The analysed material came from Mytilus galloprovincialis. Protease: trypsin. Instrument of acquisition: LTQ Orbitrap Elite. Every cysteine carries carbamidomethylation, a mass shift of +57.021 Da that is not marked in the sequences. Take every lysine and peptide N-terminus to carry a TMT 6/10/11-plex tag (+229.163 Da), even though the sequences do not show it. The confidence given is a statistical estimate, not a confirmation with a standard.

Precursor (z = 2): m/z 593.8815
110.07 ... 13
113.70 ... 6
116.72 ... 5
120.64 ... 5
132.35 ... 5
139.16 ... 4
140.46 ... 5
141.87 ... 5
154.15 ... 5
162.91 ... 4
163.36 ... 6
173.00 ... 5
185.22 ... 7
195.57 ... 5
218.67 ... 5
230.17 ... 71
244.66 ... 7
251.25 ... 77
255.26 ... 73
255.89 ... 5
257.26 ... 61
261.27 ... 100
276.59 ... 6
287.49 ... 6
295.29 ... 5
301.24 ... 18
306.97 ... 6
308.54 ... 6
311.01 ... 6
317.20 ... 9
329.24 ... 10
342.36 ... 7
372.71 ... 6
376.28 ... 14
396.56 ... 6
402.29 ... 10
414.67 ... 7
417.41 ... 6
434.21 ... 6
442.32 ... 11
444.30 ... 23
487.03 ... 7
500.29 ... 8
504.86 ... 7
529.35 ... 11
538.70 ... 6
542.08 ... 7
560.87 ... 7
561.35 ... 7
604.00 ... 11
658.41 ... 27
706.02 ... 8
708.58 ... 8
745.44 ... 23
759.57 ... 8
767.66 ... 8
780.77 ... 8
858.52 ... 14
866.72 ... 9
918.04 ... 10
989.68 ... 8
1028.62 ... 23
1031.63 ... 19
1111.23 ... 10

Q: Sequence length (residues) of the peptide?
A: Residue count: 7.

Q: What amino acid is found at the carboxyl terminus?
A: Residue: lysine (K).

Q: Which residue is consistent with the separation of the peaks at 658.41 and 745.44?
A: That is a gap of 87.03, so it matches serine (S) (residue mass 87.03).

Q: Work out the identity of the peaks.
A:
230.17 → tag ion
301.24 → a(1)
329.24 → b(1)
376.28 → y(1)
442.32 → b(2)
529.35 → b(3)
561.35 → y(3)
658.41 → y(4)
745.44 → y(5)
858.52 → y(6)

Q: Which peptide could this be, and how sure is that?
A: VISPGQK (95%)

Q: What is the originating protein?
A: Tubulin epsilon and delta complex protein 1 domain-containing protein (MGAL_10B085007, A0A8B6FS80), residues 159 to 165.

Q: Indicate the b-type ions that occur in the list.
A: b1, b2 and b3.